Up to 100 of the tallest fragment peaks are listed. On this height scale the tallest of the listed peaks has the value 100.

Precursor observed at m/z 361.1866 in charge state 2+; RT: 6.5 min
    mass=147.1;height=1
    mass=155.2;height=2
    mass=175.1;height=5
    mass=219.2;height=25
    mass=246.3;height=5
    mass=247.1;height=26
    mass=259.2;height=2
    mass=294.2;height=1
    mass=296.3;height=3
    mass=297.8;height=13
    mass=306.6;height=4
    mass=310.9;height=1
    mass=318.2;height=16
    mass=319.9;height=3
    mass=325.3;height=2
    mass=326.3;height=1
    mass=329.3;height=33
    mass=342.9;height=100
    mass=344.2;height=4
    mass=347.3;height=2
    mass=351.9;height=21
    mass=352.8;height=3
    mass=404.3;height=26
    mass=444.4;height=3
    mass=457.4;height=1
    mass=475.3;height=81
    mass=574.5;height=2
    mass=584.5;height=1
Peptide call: M[Oxidation]VAGTAR
Confidence in the match: secure
Mods: oxidation on M1 | Monoisotopic mass: 720.3589 Da | Share of listed intensity explained: 62% | Bonds covered: 5 of 6 | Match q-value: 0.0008 | Taxon: Bacteroides thetaiotaomicron | Precursor neutral mass: 720.359 Da | Residues whose order the peaks leave open: G4-T5
Assigned peaks: 175.1 y1+ | 219.2 a2+ | 246.3 y2+ | 247.1 b2+ | 318.2 b3+ | 329.3 y3-H2O+ | 351.9 p-H2O++ | 404.3 y4+ | 475.3 y5+ | 574.5 y6+

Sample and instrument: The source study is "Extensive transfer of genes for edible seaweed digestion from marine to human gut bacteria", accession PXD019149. Organism of origin: Bacteroides thetaiotaomicron. Bacteroides thetaiotaomicron strain 3731 was grown on seaweed-derived carrageenan or galactose as the sole carbon source, in triplicate. Soluble, secreted and membrane proteomes were enriched and analysed by LC-MS/MS to find proteins used in seaweed polysaccharide degradation. Sample conditions: strain: 3731. The protease used was trypsin. Spectra were recorded on LTQ Orbitrap Classic using CID fragmentation. Fragments were measured at unit resolution, so match them within 0.5 m/z.